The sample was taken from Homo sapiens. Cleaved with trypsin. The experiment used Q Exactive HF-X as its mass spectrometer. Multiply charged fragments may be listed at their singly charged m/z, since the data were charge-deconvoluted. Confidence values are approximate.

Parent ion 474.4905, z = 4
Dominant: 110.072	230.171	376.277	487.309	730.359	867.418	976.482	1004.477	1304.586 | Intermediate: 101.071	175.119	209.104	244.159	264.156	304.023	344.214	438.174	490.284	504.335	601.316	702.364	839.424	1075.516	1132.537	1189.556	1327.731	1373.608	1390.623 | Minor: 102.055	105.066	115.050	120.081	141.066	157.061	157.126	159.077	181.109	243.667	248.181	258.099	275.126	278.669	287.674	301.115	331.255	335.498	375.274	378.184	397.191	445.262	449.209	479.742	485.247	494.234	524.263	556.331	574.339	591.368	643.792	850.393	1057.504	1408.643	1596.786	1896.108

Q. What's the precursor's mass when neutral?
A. It is 1893.933 Da, since (m/z − 1.00728) × 4 gives that value.

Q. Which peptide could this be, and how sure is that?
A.
1. [+229.1629]-NEQEHHAGGDSQK[+229.1629], 0.99

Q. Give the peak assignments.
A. 376.277 -> y1, 504.335 -> y2, 591.368 -> y3, 344.214 -> b1, 601.316 -> b3, 730.359 -> b4, 867.418 -> b5, 1004.477 -> b6, 335.498 -> b6(3+), 1075.516 -> b7, 1132.537 -> b8, 378.184 -> b8(3+), 1189.556 -> b9, 397.191 -> b9(3+), 1304.586 -> b10, 487.309 -> y2-NH3, 244.159 -> y2-NH3(2+), 574.339 -> y3-NH3, 287.674 -> y3-NH3(2+), 850.393 -> b5-NH3, 494.234 -> b6-NH3(2+), 1057.504 -> b7-H2O, 643.792 -> b10-H2O(2+), 1373.608 -> b11-H2O, 445.262 -> a2, 702.364 -> a4, 839.424 -> a5, 976.482 -> a6, 115.050 -> internal GG, 181.109 -> internal HA-CO, 209.104 -> internal HA, 275.126 -> internal HH, 301.115 -> internal AGGD, 101.071 -> imm Q, 102.055 -> imm E, 110.072 -> imm H, 230.171 -> intact tag

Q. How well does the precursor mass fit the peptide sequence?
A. Computed m/z 474.4907, giving -0.3 ppm error.

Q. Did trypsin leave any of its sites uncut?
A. No missed sites.

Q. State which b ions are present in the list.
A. b1, b3, b4, b5, b6, b7, b8, b9 and b10.